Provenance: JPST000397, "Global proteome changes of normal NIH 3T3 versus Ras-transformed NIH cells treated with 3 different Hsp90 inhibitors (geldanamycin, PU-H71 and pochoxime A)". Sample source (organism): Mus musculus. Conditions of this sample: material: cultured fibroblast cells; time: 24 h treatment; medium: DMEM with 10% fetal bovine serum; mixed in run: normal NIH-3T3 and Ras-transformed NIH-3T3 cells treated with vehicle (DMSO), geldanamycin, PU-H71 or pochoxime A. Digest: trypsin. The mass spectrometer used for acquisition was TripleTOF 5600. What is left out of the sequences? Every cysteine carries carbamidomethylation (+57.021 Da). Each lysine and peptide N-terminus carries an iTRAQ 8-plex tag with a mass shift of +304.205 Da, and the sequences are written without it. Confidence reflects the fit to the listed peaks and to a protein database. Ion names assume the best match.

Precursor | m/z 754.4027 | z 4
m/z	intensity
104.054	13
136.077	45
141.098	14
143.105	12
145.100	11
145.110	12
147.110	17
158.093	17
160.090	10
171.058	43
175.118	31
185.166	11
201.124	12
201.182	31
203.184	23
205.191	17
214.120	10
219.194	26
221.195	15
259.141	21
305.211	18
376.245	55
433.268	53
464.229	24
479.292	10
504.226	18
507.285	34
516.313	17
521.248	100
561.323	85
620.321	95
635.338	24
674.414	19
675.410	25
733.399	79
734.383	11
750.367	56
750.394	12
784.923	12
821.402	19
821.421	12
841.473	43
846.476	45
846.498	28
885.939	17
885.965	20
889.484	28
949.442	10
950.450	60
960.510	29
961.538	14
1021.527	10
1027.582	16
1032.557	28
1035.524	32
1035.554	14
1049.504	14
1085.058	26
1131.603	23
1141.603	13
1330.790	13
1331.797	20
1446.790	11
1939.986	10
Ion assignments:
175.118,y1
464.229,y4
521.248,y5
620.321,y6
733.399,y7
846.476,y8
1131.603,y11
1446.790,y14
376.245,b1
507.285,b2
635.338,b3
750.367,b4
821.421,b5
950.450,b6
1049.504,b7
784.923,b9++
885.965,b11++
1035.524,b14++
1085.058,b15++
1141.603,b16++
158.093,y1-NH3
259.141,y2-NH3
504.226,y5-NH3
479.292,a2
1021.527,a7
104.054,imm M
305.211,tag ion
Best match: AMQDAEVSKSDIGEVILVGGMTR - 0.99
Precursor mass error: -7.3 ppm; Matched intensity: 52%; Backbone bonds with an ion: 17 of 22; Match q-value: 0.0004; Source protein: Stress-70 protein, mitochondrial (Hspa9, P38647); Residues: 369-391; Species: Mus musculus; Neutral mass: 3013.582 Da; Stretches of unproven order: S8-K9, S10-D11, G13-E14, G20-T22